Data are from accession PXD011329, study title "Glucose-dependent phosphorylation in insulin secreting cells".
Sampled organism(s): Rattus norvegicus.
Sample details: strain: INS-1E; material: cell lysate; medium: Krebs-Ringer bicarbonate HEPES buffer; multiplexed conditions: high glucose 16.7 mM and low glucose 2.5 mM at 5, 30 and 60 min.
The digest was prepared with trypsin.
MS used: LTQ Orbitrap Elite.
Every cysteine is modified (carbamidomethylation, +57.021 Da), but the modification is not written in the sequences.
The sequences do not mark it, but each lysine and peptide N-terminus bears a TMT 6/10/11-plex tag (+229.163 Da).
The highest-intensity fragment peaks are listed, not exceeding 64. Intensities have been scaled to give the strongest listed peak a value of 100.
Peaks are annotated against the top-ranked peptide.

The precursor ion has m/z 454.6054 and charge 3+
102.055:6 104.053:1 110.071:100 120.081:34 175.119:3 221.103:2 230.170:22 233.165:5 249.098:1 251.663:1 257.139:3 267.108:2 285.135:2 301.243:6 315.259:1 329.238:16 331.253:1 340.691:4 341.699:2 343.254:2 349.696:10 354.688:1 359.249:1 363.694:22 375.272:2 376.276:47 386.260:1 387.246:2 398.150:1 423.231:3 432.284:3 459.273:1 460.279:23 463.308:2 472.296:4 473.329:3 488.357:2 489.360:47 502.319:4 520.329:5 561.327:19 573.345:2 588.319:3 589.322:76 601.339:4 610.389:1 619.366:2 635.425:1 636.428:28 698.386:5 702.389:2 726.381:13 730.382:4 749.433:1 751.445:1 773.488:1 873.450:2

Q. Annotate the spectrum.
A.
110.071: Imm-H
589.322: b3
376.276: y1
489.360: y2
120.081: Imm-F
636.428: y3
460.279: b2
363.694: b4(2+)
230.170: whole tag
561.327: a3
329.238: b1
726.381: b4
301.243: a1
102.055: Imm-E
698.386: a4
432.284: a2
257.139: internal HF-28
267.108: internal EH
387.246: y4(2+)
285.135: internal HF
873.450: b5
104.053: Imm-M
354.688: b4-18(2+)
773.488: y4
398.150: internal MEH
249.098: internal EH-18
359.249: y1-17

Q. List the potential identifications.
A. VMEHFIK, almost certain

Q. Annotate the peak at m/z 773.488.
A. m/z 773.488 is identified as y4, representing the last 4 residues (HFIK), charge 1+.

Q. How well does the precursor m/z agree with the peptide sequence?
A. A theoretical m/z of 454.6054 puts the error at +0.1 ppm.

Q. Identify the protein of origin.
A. Endoplasmic reticulum chaperone BiP (Hspa5, P06761), residues 262 to 268.